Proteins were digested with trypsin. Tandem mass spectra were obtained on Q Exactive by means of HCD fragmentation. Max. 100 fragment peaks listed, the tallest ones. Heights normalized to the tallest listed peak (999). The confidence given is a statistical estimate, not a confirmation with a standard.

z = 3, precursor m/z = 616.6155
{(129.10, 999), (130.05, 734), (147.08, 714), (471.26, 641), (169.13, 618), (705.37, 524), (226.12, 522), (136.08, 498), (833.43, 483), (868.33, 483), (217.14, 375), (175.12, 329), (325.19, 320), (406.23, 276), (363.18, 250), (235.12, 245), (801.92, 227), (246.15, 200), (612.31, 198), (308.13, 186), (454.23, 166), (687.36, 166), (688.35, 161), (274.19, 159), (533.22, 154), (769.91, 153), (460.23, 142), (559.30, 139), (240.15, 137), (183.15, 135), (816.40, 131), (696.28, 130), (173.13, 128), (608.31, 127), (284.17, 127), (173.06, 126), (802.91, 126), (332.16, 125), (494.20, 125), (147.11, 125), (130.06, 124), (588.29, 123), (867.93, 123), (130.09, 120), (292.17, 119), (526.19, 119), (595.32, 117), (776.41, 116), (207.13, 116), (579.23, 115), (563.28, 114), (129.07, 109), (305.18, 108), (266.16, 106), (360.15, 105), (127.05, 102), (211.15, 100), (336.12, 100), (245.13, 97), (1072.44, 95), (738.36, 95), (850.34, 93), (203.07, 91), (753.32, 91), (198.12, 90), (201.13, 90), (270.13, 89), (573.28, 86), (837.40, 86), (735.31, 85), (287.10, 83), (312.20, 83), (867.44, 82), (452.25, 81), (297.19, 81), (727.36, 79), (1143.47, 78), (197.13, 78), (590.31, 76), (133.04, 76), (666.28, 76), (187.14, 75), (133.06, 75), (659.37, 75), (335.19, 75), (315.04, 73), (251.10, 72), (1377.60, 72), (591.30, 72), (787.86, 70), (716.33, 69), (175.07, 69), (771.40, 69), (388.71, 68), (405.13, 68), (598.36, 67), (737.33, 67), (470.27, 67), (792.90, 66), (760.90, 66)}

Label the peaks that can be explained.
147.08 [y1]; 246.15 [y2]; 471.26 [y4]; 608.31 [y5]; 705.37 [y6]; 776.41 [y7]; 388.71 [y7++]; 833.43 [y8]; 173.06 [b2]; 336.12 [b3]; 579.23 [b5]; 666.28 [b6]; 753.32 [b7]; 868.33 [b8]; 1072.44 [b10]; 1143.47 [b11]; 1377.60 [b13]; 129.07 [y1-H2O]; 130.05 [y1-NH3]; 454.23 [y4-NH3]; 591.30 [y5-NH3]; 688.35 [y6-NH3]; 816.40 [y8-NH3]; 308.13 [a3]; 226.12 [internal GAP]; 325.19 [internal PQV]; 363.18 [internal HPQ]; 405.13 [internal DSSD]; 460.23 [internal PHPQ]; 559.30 [internal PHPQV]; 136.08 [Imm-Y]

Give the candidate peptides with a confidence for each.
GDYKDSSDFGAPHPQVQ
Assignment confidence: firm